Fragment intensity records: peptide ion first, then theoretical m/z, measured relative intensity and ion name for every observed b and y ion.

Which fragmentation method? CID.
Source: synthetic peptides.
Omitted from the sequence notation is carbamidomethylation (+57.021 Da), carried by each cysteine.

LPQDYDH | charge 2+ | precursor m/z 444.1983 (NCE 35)
156.077	3	y1
211.144	5	b2
271.104	2	y2
339.203	6	b3
387.656	100	y6^2
434.167	5	y3
454.230	2	b4
549.194	7	y4
677.253	9	y5
732.320	6	b6
774.305	6	y6

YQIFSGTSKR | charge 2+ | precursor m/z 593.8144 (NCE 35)
175.119	5	y1
274.661	16	y5^2
292.129	73	b2
303.214	3	y2
318.177	1	y6^2
390.246	5	y3
391.711	3	y7^2
405.213	22	b3
448.253	26	y8^2
491.294	5	y4
512.283	12	y9^2
548.315	23	y5
552.282	5	b4
635.347	40	y6
639.314	3	b5
782.416	99	y7
797.383	2	b7
884.415	1	b8
895.500	100	y8
1012.510	6	b9

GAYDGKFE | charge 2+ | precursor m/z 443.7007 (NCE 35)
129.066	3	b2
148.060	2	y1
292.129	11	b3
295.129	3	y2
370.174	5	b7^2
379.671	100	y6^2
407.156	16	b4
415.190	6	y7^2
423.224	3	y3
480.245	23	y4
592.273	3	b6
595.272	37	y5
739.341	8	b7
758.336	31	y6

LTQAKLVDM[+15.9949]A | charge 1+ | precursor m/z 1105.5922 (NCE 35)
343.198	1	b3
414.235	10	b4
542.330	10	b5
564.270	1	y5
655.414	23	b6
692.365	8	y6
754.482	47	b7
763.402	7	y7
869.509	100	b8
891.460	3	y8
1016.544	15	b9

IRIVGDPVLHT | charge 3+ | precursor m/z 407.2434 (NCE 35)
185.608	2	y3^2
241.676	3	b4^2
270.192	2	b2
283.668	100	y5^2
327.700	45	b6^2
341.182	6	y6^2
370.208	18	y3
376.227	9	b7^2
383.277	2	b3
425.761	8	b8^2
469.277	7	y4
482.345	8	b4
539.366	4	b5
550.832	3	b10^2
553.819	2	y10^2
566.330	28	y5
654.393	38	b6
738.378	2	y7
751.446	2	b7

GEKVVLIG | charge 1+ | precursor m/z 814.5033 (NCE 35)
414.235	6	b4
513.303	9	b5
626.387	32	b6
628.439	2	y6
739.471	100	b7

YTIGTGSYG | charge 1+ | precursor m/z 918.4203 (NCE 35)
484.204	18	y5
536.271	13	b5
541.225	64	y6
593.293	13	b6
654.309	100	y7
680.325	26	b7
755.357	5	y8
843.388	49	b8

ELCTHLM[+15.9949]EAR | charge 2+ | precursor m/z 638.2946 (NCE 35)
246.156	47	y2
375.199	12	y3
386.692	12	y6^2
403.165	6	b3
437.216	6	y7^2
517.231	100	y8^2
522.234	35	y4
551.239	6	b9^2
573.773	53	y9^2
754.355	24	b6
772.377	41	y6
873.425	47	y7
901.391	12	b7
1030.433	41	b8
1033.455	18	y8
1101.470	12	b9